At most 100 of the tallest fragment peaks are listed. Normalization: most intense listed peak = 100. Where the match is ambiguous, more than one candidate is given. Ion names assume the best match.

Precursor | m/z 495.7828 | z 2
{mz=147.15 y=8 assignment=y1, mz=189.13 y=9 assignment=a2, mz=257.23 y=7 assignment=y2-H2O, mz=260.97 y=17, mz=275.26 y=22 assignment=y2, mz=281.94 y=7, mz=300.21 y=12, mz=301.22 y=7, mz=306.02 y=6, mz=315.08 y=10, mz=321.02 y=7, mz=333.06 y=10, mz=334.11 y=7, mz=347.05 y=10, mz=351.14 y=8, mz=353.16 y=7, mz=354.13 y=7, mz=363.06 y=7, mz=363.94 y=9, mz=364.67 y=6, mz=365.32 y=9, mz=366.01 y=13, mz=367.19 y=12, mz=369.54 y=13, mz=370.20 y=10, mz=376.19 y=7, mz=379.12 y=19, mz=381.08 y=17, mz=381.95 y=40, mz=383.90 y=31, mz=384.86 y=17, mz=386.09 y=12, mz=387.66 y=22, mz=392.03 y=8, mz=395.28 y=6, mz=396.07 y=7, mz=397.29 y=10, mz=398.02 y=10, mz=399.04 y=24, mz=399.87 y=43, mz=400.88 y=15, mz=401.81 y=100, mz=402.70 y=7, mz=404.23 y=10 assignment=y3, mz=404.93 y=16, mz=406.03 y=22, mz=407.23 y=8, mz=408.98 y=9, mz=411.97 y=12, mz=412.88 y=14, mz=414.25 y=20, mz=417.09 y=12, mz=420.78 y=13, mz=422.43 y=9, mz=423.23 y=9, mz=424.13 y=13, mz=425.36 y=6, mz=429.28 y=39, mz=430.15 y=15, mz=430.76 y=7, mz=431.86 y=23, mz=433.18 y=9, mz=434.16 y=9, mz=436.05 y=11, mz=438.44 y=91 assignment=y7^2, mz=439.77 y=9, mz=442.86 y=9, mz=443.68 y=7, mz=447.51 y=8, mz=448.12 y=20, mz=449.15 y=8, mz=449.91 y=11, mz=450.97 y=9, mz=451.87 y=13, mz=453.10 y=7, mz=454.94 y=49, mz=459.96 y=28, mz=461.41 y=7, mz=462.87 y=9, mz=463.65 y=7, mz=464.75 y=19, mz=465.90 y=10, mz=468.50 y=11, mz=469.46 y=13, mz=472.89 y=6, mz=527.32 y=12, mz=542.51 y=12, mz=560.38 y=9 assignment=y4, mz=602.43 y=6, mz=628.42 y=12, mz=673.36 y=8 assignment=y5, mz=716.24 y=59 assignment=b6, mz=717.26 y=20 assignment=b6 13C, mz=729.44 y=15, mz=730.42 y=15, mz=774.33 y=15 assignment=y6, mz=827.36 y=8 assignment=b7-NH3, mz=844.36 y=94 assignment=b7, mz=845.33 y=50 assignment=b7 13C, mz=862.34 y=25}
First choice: DTTLREKK
Estimated confidence: very strong
Modifications: none | Chemical formula: C41H75N13O15 | Error: +0.5 ppm | Matched intensity: 25% | Cleavages seen: 7 of 7 | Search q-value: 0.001 | Taxon: Schizosaccharomyces pombe | Neutral mass: 989.551 Da

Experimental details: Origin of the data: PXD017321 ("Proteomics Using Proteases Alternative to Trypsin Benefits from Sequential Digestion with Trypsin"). Source species: Schizosaccharomyces pombe OY26. Recorded for this sample: strain: oy26; material: whole cell lysate; extract: in-gel digest with AspN. Proteolytic enzyme: Asp-N. MS2 spectra: CID, acquired on LTQ Orbitrap Elite. Fragment masses are of low resolution, good to about 0.5 m/z.